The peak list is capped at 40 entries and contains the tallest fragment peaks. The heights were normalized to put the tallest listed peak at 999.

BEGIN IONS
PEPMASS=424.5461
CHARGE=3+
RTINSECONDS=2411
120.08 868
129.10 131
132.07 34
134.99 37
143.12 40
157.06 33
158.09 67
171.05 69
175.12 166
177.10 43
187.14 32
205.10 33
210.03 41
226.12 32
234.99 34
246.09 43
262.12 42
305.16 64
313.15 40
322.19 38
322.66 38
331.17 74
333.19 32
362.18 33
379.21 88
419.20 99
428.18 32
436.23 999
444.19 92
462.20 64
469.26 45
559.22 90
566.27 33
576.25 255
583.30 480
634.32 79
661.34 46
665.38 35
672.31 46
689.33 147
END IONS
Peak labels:
y1 +R	175.12
y2 +F	322.19
y3 +G	379.21
y4 +G	436.23
y5 +F	583.30
b4	462.20
b5 +N	576.25
b6 +I	689.33
y1-NH3	158.09
y2-NH3	305.16
y3-NH3	362.18
y4-NH3	419.20
y5-NH3	566.27
b3-H2O	313.15
b4-H2O	444.19
b5-NH3	559.22
b6-NH3	672.31
a6	661.34
internal FG-CO	177.10
internal FG	205.10
internal MN	246.09
internal FGG	262.12
imm(F)	120.08
Match: SDKMNIFGGFR, 0.99
PTMs: none | Molecular formula: C56H86N16O16S | Calculated mass: 1270.6128 Da | Mass error: +2.8 ppm | Intensity explained: 83% | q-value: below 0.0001 | Protein: Mitochondrial adenyl nucleotide antiporter SLC25A24 (SLC25A24, Q6NUK1) | Protein positions: 229-239 | Organism: Homo sapiens

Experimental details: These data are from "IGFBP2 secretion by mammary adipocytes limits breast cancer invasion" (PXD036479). Sample species: Homo sapiens. The sample: material: conditioned medium; extract: GFP-trap immunoprecipitation after DTBP cross-linking. Protein digestion was performed with trypsin. Setup: Q Exactive HF, HCD.